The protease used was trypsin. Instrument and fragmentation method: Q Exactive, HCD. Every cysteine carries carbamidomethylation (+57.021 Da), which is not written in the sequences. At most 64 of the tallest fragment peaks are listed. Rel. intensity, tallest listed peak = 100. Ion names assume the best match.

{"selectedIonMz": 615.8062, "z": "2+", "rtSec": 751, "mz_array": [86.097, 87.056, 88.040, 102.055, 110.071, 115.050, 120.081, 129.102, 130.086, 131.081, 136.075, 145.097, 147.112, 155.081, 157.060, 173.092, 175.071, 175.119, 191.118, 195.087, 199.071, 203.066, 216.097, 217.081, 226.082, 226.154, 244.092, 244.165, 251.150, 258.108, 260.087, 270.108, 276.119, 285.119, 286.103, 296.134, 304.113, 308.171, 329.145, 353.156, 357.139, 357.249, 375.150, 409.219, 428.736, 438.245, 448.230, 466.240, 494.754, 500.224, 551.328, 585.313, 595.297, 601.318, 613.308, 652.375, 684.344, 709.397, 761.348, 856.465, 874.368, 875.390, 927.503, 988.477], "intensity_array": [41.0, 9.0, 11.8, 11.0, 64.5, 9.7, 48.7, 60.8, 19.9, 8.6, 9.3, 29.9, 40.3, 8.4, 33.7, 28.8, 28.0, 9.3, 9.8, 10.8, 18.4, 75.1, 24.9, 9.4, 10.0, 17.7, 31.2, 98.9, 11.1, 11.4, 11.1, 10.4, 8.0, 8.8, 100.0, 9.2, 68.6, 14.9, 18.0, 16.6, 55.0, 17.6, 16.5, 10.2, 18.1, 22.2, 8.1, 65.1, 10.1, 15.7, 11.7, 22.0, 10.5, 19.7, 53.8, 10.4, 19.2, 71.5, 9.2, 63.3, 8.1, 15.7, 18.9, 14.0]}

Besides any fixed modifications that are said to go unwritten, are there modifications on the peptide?
No reportable modification.

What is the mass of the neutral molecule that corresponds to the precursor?
It is 1229.598 Da, since (m/z − 1.00728) × 2 gives that value.

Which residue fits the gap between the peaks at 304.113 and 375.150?
Peak-to-peak difference 71.037; matches alanine (A), residue mass 71.037.

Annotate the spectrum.
147.11 = y1, 244.17 = y2, 357.25 = y3, 551.33 = y5, 652.38 = y6, 709.40 = y7, 856.47 = y8, 428.74 = y8++, 927.50 = y9, 203.07 = b2, 304.11 = b3, 375.15 = b4, 874.37 = b9, 129.10 = y1-H2O, 130.09 = y1-NH3, 226.15 = y2-H2O, 286.10 = b3-H2O, 357.14 = b4-H2O, 175.07 = a2, 276.12 = a3, 145.10 = int. TA-CO, 155.08 = int. TA-H2O, 173.09 = int. TA, 195.09 = int. GH, 199.07 = int. DT-H2O, 216.10 = int. GTG, 217.08 = int. DT, 251.15 = int. HL, 296.13 = int. TGH, 308.17 = int. GHL, 353.16 = int. GTGH, 409.22 = int. TGHL, 86.10 = immonium L/I, 88.04 = immonium D, 110.07 = immonium H, 120.08 = immonium F

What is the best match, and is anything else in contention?
SDTAFGTGHLPK, probability 90%
Probable second peptide in the scan: NEINCPDLEK (2+, m/z 616.28): 244.09 = b2, 601.32 = y5, 761.35 = y6, 875.39 = y7, 988.48 = y8